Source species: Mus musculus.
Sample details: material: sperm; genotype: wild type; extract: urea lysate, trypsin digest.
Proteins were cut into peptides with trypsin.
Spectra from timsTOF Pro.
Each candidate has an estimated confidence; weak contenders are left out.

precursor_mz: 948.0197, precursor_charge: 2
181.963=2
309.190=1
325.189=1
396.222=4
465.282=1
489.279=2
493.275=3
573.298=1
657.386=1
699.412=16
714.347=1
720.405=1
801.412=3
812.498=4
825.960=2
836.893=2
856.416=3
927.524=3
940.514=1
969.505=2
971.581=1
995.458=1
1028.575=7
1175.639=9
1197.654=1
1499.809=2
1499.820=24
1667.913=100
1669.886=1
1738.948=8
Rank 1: (cam)-VAPAPAGVFTDIPISNIR (confidence 90%)
Formula: C86H139N23O25 | Theoretical neutral mass: 1894.0312 Da | Matched intensity: 88% | Precursor neutral mass: 1894.025 Da
Assignments:
m/z 325.189: b3
m/z 396.222: b4
m/z 465.282: a5
m/z 489.279: y4
m/z 493.275: b5
m/z 699.412: y6
m/z 720.405: b8
m/z 812.498: y7
m/z 927.524: y8
m/z 1028.575: y9
m/z 1175.639: y10
m/z 1499.820: y14
m/z 1667.913: y16
m/z 1738.948: y17